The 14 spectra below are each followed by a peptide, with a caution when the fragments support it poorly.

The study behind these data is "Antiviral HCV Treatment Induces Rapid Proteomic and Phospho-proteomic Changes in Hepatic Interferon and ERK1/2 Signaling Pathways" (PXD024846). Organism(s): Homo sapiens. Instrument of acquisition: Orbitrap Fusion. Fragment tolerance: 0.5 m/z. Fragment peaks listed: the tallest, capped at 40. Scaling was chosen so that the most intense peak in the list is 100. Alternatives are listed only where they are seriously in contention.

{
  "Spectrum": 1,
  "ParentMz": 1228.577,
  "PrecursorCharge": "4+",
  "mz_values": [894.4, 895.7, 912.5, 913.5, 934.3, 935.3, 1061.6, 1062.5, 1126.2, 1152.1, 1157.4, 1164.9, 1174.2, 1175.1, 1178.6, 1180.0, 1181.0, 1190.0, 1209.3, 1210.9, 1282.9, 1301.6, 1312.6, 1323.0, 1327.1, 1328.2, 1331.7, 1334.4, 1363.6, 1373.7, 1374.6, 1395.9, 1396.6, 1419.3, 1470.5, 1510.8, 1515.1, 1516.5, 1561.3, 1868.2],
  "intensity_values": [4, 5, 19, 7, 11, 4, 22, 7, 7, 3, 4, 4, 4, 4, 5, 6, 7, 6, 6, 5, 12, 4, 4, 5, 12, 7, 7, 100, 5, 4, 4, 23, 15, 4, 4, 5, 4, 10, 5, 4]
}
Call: no reliable match

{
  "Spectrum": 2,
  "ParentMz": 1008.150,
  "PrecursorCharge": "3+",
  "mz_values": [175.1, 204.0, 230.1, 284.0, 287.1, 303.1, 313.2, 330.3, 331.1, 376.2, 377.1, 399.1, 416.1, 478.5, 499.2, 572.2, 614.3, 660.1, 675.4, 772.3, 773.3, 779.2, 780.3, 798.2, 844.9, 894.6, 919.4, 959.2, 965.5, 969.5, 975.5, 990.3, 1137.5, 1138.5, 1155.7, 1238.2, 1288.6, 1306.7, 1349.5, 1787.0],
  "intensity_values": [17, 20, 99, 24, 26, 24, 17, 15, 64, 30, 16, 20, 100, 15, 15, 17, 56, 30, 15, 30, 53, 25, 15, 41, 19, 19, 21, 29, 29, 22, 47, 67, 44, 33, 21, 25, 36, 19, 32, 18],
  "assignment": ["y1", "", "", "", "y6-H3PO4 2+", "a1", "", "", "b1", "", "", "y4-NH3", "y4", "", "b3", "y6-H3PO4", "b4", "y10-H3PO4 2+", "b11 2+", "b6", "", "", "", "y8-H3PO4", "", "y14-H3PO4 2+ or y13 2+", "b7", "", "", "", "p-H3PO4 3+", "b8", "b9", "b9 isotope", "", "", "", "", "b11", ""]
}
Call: [TMT6plex]-TPADTGFAFPDWAYK[TMT6plex]PESS[Phospho]PGSR (prob. 85%); [TMT6plex]-TPADTGFAFPDWAYK[TMT6plex]PES[Phospho]SPGSR (prob. 15%)
Mods: a TMT 6/10/11-plex tag on the N-terminus, a TMT 6/10/11-plex tag on K15 and phosphorylation on S19; Monoisotopic mass: 3021.4315 Da; Share of listed intensity explained: 57%; Backbone bonds with an ion: 10 of 22; From protein: ETS domain-containing transcription factor ERF (ERF, P50548); Protein's organism: Homo sapiens

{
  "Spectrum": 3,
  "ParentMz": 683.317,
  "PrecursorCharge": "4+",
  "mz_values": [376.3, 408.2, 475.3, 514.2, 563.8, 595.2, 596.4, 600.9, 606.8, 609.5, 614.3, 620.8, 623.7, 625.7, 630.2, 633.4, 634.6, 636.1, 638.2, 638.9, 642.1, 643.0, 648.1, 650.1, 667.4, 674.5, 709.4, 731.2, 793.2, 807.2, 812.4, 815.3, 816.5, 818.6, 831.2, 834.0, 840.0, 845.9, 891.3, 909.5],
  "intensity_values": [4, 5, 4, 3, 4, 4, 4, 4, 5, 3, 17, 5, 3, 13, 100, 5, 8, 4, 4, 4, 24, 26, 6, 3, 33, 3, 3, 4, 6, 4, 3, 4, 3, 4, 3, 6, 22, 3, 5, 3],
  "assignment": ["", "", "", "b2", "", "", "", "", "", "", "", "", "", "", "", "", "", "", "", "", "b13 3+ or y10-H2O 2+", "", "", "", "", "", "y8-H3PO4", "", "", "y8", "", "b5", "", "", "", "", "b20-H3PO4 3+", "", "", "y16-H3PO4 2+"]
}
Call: [TMT6plex]-M[Oxidation]HEGDEGPGHHHK[TMT6plex]PGLGEGT[Phospho]P (prob. 99%)
Mods: a TMT 6/10/11-plex tag on the N-terminus, oxidation on M1, a TMT 6/10/11-plex tag on K13 and phosphorylation on T20; Monoisotopic mass: 2729.2423 Da; Share of listed intensity explained: 17%; Backbone bonds with an ion: 3 of 20; From protein: Protein S100-A9 (S100A9, P06702); Protein's organism: Homo sapiens

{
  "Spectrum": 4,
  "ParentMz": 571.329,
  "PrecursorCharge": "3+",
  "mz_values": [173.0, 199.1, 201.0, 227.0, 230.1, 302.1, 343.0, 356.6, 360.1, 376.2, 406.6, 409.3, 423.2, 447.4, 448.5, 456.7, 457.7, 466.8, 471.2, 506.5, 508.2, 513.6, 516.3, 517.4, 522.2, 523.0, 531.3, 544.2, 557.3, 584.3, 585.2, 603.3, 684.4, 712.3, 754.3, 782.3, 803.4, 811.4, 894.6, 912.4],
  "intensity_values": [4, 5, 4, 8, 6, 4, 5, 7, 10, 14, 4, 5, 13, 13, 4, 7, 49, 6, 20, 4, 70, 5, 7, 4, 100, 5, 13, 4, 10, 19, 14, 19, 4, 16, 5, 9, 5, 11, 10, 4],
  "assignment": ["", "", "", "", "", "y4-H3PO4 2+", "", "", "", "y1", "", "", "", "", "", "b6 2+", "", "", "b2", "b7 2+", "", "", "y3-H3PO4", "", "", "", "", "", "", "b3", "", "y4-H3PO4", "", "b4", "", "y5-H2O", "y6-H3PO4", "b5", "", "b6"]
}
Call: [TMT6plex]-LQLQVTVSS[Phospho]AK[TMT6plex] (prob. 75%); [TMT6plex]-LQLQVTVS[Phospho]SAK[TMT6plex] (prob. 20%)
From protein: NEDD4-like E3 ubiquitin-protein ligase WWP1 (WWP1, Q9H0M0); Protein's organism: Homo sapiens

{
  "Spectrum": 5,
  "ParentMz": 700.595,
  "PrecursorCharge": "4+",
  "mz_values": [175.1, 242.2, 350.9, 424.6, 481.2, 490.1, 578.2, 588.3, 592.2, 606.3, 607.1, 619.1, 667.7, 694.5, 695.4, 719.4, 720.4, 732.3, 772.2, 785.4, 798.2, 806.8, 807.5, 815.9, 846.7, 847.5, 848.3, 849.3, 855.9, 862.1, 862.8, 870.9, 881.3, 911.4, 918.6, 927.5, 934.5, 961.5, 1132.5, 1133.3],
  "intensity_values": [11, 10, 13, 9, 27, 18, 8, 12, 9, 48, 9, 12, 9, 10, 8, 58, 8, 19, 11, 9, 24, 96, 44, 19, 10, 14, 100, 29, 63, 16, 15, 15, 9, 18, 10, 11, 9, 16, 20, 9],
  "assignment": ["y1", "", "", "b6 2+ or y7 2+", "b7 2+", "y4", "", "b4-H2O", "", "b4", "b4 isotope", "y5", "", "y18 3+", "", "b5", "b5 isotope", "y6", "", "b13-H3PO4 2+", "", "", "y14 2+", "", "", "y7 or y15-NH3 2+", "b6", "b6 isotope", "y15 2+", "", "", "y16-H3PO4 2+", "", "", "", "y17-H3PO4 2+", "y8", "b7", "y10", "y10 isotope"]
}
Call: [TMT6plex]-STSTLEIQPSRAS[Phospho]PTSDIESVER (prob. 80%); [TMT6plex]-STSTLEIQPS[Phospho]RASPTSDIESVER (prob. 20%)
From protein: DDB1- and CUL4-associated factor 5 (DCAF5, Q96JK2); Protein's organism: Homo sapiens

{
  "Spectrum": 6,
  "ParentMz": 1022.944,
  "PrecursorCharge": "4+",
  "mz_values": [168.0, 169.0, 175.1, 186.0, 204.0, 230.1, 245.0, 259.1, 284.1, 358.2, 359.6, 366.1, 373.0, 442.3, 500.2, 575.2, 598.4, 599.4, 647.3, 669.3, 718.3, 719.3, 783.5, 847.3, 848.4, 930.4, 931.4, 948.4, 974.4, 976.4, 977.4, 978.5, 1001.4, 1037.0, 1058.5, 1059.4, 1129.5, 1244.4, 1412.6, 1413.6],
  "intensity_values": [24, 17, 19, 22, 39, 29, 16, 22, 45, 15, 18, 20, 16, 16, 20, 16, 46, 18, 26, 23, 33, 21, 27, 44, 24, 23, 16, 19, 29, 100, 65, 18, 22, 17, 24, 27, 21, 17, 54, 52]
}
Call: unidentified

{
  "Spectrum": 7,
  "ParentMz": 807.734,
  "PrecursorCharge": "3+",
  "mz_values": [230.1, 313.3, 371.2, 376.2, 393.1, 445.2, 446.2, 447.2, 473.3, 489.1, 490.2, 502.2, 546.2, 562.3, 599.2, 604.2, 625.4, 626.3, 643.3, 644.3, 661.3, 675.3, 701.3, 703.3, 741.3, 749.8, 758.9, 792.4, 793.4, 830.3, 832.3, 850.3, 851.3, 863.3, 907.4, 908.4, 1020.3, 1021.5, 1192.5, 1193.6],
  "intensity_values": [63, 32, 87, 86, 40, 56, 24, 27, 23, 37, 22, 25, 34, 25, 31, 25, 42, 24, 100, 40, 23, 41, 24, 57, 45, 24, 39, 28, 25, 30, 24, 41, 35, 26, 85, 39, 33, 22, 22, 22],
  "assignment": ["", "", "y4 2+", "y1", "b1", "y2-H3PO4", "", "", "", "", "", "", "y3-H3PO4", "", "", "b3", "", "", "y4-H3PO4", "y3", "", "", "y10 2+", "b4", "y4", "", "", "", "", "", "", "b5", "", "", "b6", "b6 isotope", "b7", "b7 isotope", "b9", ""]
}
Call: [TMT6plex]-YPNVFGIGDC[Carbamidomethyl]TNLPTS[Phospho]K[TMT6plex] (prob. 80%); [TMT6plex]-YPNVFGIGDC[Carbamidomethyl]TNLPT[Phospho]SK[TMT6plex] (prob. 15%)
From protein: Sulfide:quinone oxidoreductase, mitochondrial (SQOR, Q9Y6N5); Protein's organism: Homo sapiens

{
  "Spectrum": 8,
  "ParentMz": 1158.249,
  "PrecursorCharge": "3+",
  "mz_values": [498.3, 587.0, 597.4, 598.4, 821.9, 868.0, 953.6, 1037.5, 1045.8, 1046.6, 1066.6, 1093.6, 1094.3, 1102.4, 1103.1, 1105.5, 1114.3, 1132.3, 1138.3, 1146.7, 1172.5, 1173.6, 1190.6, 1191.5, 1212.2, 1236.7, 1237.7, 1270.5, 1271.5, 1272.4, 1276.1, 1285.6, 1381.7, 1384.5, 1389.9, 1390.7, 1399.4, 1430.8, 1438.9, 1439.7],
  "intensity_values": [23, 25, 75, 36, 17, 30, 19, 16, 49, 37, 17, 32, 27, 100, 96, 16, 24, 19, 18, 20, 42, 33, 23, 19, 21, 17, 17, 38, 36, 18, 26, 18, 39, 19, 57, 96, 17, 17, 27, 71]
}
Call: unidentified

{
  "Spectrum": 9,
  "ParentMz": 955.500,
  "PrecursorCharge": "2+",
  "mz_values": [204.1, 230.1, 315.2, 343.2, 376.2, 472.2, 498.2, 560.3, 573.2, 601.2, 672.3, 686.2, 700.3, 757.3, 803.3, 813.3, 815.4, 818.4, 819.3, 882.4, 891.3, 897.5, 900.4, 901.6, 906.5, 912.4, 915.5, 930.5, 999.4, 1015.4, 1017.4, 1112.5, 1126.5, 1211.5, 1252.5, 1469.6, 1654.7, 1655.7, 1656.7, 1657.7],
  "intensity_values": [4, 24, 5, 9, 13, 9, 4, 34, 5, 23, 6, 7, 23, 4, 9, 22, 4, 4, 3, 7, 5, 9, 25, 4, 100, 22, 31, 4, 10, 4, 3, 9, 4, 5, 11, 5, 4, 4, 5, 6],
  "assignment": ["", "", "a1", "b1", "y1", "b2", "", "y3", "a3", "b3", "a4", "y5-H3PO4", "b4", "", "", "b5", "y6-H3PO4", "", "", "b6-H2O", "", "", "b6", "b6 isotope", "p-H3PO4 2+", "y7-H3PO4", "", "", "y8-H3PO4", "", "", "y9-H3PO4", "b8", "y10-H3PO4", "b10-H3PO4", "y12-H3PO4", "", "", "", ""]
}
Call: [TMT6plex]-IEEVLSPEGS[Phospho]PSK[TMT6plex] (prob. 98%)
Mods: a TMT 6/10/11-plex tag on the N-terminus, phosphorylation on S10 and a TMT 6/10/11-plex tag on K13; Monoisotopic mass: 1908.9851 Da; Share of listed intensity explained: 74%; Backbone bonds with an ion: 9 of 12; From protein: Gamma-adducin (ADD3, Q9UEY8); Protein's organism: Homo sapiens

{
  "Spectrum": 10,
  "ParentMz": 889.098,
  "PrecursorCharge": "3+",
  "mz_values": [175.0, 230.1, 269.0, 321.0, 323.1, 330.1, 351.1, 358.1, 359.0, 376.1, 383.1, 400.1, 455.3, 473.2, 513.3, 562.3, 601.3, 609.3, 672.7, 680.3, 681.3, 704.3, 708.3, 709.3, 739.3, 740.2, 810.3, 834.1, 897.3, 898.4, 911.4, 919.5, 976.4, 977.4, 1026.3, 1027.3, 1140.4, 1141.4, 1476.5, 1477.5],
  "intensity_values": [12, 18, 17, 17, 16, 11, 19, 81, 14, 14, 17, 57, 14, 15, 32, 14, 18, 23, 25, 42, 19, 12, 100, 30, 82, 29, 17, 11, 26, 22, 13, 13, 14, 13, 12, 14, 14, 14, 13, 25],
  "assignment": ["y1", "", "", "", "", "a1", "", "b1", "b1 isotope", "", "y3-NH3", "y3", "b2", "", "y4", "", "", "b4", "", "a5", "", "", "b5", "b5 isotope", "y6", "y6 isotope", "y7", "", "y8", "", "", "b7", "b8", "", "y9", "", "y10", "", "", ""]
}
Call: [TMT6plex]-QPPGVPNGPSS[Phospho]PTNESAPELPQR (prob. 75%); [TMT6plex]-QPPGVPNGPSSPT[Phospho]NESAPELPQR (prob. 15%); [TMT6plex]-QPPGVPNGPS[Phospho]SPTNESAPELPQR (prob. 5%)
From protein: WAS/WASL-interacting protein family member 2 (WIPF2, Q8TF74); Protein's organism: Homo sapiens

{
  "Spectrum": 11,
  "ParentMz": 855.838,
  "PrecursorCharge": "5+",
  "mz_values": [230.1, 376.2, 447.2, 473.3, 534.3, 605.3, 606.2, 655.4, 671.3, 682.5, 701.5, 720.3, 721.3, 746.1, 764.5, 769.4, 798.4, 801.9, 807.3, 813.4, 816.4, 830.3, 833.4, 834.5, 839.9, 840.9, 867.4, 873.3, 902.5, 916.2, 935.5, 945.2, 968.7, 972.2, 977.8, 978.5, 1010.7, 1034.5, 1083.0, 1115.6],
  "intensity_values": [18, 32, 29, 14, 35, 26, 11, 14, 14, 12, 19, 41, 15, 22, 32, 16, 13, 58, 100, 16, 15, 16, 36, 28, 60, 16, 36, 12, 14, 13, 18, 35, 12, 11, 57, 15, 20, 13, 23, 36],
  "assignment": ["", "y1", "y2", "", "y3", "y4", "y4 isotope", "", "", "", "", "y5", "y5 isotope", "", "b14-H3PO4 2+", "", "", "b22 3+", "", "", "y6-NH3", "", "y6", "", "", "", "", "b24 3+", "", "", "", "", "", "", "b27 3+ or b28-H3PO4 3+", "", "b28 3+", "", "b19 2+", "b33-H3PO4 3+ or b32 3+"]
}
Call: [TMT6plex]-S[Phospho]LDGAAAVDSADRSPRPTSAPAITQGQVAEGGVLDASAK[TMT6plex] (prob. 95%)
Mods: a TMT 6/10/11-plex tag on the N-terminus, phosphorylation on S1 and a TMT 6/10/11-plex tag on K39; Monoisotopic mass: 4274.1586 Da; Share of listed intensity explained: 47%; Backbone bonds with an ion: 10 of 38; From protein: Protein 4.1 (EPB41, P11171); Protein's organism: Homo sapiens

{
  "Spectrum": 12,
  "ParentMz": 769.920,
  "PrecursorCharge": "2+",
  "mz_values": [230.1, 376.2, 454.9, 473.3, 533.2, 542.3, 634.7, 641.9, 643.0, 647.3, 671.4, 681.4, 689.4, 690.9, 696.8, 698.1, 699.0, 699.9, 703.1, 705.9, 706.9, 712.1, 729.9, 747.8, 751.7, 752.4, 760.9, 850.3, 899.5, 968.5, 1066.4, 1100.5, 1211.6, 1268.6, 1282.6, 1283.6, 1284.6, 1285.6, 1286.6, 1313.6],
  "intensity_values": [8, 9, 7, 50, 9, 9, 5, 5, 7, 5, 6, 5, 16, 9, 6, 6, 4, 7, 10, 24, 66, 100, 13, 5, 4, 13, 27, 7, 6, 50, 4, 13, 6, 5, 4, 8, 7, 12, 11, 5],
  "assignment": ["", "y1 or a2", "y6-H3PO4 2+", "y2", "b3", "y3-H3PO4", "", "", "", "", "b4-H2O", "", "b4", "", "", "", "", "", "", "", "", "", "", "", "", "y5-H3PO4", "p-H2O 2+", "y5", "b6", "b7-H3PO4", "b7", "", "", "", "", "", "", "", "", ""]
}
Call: [TMT6plex]-SSERPLS[Phospho]PK[TMT6plex] (prob. 99%)
Mods: a TMT 6/10/11-plex tag on the N-terminus, phosphorylation on S7 and a TMT 6/10/11-plex tag on K9; Monoisotopic mass: 1537.8271 Da; Share of listed intensity explained: 37%; Backbone bonds with an ion: 4 of 8; From protein: Rho guanine nucleotide exchange factor 6 (ARHGEF6, Q15052); Protein's organism: Homo sapiens

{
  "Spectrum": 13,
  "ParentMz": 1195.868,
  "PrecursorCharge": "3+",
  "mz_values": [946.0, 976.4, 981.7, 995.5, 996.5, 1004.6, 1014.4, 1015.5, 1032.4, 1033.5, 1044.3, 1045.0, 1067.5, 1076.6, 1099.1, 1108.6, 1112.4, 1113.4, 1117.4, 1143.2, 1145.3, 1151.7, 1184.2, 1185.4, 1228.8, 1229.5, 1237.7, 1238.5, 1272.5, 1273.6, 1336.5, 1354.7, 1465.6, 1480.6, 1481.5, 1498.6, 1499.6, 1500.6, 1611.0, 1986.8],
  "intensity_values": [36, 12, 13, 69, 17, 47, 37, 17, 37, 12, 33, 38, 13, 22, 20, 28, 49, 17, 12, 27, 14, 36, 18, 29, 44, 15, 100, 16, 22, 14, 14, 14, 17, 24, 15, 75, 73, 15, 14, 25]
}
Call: no peptide assigned

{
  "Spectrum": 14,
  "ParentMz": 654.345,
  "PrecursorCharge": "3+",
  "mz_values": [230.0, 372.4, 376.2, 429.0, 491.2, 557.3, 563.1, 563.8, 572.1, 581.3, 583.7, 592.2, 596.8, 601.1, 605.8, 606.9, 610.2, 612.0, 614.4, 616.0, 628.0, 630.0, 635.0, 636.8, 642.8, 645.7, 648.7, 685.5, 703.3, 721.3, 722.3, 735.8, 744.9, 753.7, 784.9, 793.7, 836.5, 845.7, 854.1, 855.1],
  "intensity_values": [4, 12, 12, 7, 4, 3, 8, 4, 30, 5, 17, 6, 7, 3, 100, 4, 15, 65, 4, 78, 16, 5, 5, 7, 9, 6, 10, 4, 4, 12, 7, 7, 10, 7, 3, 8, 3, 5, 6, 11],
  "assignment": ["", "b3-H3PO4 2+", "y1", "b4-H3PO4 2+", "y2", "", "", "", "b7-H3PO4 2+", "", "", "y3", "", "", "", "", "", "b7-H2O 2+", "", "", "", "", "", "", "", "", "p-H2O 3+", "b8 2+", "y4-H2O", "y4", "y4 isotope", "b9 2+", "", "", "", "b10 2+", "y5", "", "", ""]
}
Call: [TMT6plex]-K[TMT6plex]SS[Phospho]LGNDETDK[TMT6plex] (prob. 65%); [TMT6plex]-K[TMT6plex]S[Phospho]SLGNDETDK[TMT6plex] (prob. 35%)
From protein: Protein cordon-bleu (COBL, O75128); Protein's organism: Homo sapiens